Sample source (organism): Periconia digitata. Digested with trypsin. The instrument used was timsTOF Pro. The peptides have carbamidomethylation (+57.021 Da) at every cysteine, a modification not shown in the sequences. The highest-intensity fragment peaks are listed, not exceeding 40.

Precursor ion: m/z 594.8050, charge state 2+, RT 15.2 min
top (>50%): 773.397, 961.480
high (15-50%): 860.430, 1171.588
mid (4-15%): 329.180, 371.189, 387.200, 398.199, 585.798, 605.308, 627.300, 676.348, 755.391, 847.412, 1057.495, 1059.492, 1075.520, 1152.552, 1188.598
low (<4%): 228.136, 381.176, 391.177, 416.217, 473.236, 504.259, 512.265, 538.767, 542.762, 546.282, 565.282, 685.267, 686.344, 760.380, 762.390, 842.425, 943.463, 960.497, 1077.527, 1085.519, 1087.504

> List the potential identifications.
1. LNTSPATLEDK | 0.99

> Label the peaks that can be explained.
391.177 (y3) | 504.259 (y4) | 605.308 (y5) | 676.348 (y6) | 773.397 (y7) | 387.200 (y7++) | 860.430 (y8) | 961.480 (y9) | 1075.520 (y10) | 228.136 (b2) | 329.180 (b3) | 416.217 (b4) | 755.391 (y7-H2O) | 842.425 (y8-H2O) | 943.463 (y9-H2O) | 1057.495 (y10-H2O) | 398.199 (b4-H2O) | 585.798 (p-H2O++) | 1188.598 (p) | 512.265 (int PATLE)

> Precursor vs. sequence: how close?
The calculated m/z equals 594.8090; accordingly, the error equals -6.7 ppm.

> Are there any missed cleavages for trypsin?
It has none.